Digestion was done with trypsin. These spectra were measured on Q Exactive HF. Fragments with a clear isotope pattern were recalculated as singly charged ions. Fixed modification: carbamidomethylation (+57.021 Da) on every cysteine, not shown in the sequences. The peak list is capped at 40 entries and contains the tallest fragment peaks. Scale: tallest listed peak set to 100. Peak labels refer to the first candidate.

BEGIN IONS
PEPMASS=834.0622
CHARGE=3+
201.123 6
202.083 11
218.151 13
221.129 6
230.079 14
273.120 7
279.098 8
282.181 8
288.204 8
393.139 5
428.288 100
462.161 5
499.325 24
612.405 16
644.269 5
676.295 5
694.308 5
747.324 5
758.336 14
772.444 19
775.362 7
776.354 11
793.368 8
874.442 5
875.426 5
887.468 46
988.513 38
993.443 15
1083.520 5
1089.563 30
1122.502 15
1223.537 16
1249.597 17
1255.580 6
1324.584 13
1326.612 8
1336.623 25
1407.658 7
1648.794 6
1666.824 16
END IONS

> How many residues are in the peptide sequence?
Its length is 23 residues.

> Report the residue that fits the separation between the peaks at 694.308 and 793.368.
gap=99.060; residue=valine (V); residue mass=99.068

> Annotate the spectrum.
[(218.151, "y2 +AK"), (428.288, "y4 +PL"), (499.325, "y5 +A"), (612.405, "y6 +L"), (772.444, "y7 +C"), (887.468, "y8 +N[+0.9840]"), (988.513, "y9 +T"), (1089.563, "y10 +T"), (1249.597, "y11 +C"), (1336.623, "y12 +S"), (1407.658, "y13 +A"), (279.098, "b2 +YD"), (393.139, "b3 +N"), (694.308, "b6 +SLT"), (793.368, "b7 +V"), (201.123, "y2-NH3"), (462.161, "b4-H2O"), (676.295, "b6-H2O"), (775.362, "b7-H2O"), (776.354, "b7-NH3"), (874.442, "b8-H2O"), (875.426, "b8-NH3"), (202.083, "internal-NS"), (230.079, "internal-DN"), (273.120, "internal-SNA"), (282.181, "internal-LAP")]

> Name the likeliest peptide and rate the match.
YDNSLTVVSNASCTTN[+0.9840]CLAPLAK - almost certain, 99%

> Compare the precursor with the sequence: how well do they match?
Against the calculated m/z of 834.0613, the error is +1.1 ppm.